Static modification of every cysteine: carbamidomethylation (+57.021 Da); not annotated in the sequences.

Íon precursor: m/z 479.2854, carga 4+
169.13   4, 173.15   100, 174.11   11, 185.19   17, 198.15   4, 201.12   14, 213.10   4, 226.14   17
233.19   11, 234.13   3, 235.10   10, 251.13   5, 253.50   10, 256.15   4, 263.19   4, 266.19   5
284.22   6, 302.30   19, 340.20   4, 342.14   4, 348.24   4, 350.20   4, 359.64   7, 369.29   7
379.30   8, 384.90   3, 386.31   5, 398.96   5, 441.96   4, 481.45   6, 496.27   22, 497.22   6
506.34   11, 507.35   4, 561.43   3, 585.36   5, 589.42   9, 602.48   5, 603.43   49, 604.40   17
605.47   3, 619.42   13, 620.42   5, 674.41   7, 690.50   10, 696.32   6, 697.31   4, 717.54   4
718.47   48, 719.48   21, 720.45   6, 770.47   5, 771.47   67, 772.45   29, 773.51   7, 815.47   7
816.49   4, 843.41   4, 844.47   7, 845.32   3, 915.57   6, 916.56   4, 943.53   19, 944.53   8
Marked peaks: 173.15 = a2, 185.19 = y1, 201.12 = b2, 256.15 = y2, 302.30 = y5^2+, 369.29 = y3, 506.34 = y4, 507.35 = y4 isotope, 561.43 = b5-H2O, 585.36 = y5-H2O, 603.43 = y5, 604.40 = y5 isotope, 674.41 = y6, 771.47 = y7, 772.45 = y7 isotope
Putative peptide: SIVIR[Label:13C(6)15N(4)]PLEPQPAPHLAR[Label:13C(6)15N(4)] [99%]
Modified residues: a heavy SILAC label on R5 and a heavy SILAC label on R17; Elemental formula: C74[13C]12H144N18[15N]8O22; Share of listed intensity explained: 48%; Backbone bonds with an ion: 8 of 16; From protein: 116 kDa U5 small nuclear ribonucleoprotein component (EFTUD2, Q15029); Order taken from the database: S1-I2, V3-Q10

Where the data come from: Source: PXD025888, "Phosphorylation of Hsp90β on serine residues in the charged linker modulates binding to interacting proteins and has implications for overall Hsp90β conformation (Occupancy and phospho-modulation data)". Sample from Homo sapiens. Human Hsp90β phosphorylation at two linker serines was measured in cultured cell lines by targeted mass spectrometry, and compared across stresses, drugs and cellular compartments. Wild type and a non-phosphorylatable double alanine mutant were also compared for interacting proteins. Mass spectrometer: Orbitrap Fusion. The fragment scans are low resolution (about ±0.5 m/z).